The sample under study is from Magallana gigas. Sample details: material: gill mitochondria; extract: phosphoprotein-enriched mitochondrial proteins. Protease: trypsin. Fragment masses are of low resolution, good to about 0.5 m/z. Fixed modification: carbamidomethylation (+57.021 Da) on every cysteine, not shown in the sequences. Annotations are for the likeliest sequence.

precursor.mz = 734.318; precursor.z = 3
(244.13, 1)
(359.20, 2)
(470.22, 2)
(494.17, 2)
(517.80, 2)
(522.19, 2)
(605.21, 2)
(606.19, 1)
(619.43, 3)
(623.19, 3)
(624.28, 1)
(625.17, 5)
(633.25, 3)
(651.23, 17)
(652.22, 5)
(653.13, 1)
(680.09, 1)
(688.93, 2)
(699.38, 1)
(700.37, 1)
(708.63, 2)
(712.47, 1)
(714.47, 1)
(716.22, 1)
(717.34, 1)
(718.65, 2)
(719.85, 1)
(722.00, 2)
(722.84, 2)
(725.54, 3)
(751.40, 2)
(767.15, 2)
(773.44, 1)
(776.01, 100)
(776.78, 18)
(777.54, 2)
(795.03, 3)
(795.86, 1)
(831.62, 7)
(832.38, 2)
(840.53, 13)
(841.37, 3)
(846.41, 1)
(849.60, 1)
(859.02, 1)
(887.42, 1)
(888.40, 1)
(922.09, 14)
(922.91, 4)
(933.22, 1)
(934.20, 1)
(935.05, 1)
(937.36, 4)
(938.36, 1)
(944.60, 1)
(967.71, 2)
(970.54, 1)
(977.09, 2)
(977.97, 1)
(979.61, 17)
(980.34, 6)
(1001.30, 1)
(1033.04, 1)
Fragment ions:
mz,ion
776.01,y14²⁺
840.53,y15²⁺
922.09,y16²⁺
979.61,y17²⁺
359.20,b3
651.23,b5
633.25,b5-H2O
652.22,b5 isotope
Candidate sequences:
* GWDYEPPDDETHVGADIER (confidence 90%)
Formula: C95H133N25O36
Monoisotopic mass: 2199.9345 Da
Share of listed intensity explained: 58%
Bonds covered: 4 of 18
Precursor neutral mass: 2199.932 Da